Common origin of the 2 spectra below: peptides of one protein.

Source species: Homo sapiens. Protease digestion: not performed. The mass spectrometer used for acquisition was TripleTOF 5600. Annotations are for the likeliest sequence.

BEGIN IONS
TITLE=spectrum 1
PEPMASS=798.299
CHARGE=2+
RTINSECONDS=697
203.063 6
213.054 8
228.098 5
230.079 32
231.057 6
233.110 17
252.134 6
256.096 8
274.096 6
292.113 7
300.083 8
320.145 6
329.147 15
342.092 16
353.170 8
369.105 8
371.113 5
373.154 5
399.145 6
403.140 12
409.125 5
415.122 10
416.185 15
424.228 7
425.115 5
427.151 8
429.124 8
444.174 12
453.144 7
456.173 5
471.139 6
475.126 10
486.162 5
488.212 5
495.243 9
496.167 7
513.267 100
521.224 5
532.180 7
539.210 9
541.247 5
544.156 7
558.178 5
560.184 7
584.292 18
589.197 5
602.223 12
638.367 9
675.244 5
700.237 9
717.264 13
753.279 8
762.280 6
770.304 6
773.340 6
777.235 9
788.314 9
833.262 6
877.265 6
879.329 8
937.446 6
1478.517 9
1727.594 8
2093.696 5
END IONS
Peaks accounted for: b2-NH3 = 213.054, b2 = 230.079, y2 = 233.110, y3 = 320.145, b3 = 329.147, a4 = 416.185, b4-NH3 = 427.151, b4 = 444.174, y5-H2O = 532.180, b7-NH3 = 700.237, b7 = 717.264, b8-H2O = 770.304, b8 = 788.314, y8 = 879.329, b14 = 1478.517
Putative IDs: {"DNVDSADAEEDDSDV": "99%"}

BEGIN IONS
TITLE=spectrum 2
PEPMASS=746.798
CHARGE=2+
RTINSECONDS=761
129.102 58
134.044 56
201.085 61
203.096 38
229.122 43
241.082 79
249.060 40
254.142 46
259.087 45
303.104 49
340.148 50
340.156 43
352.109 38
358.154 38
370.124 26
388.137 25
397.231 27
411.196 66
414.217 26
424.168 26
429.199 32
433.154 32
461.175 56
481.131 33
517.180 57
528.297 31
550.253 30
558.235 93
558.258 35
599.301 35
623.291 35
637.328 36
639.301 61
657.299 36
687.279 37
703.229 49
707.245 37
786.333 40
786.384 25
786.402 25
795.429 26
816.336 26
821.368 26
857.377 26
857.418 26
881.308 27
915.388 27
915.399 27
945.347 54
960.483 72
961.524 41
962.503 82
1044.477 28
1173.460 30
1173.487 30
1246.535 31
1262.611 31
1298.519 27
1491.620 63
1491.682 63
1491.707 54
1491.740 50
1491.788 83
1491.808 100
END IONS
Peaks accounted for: y1 = 134.044, b2-H2O = 241.082, b2 = 259.087, b3-H2O = 340.148, b3 = 358.154, internal-EEE-H2O = 370.124, internal-EEE = 388.137, b4-H2O = 411.196, b4 = 429.199, internal-EEEE = 517.180, b5 = 558.235, b6-H2O = 639.301, b6 = 657.299, y6 = 707.245, b7 = 786.333, b8 = 915.399, b9 = 1044.477, b10 = 1173.487
Putative IDs: {"EEVAEVEEEEADD": "99%"}

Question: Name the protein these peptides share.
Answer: Amyloid-beta precursor protein (APP, P05067).

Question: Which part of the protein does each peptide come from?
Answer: DNVDSADAEEDDSDV (194-208), EEVAEVEEEEADD (232-244).

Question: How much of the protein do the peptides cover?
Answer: Coverage = 28/770 residues = 4%.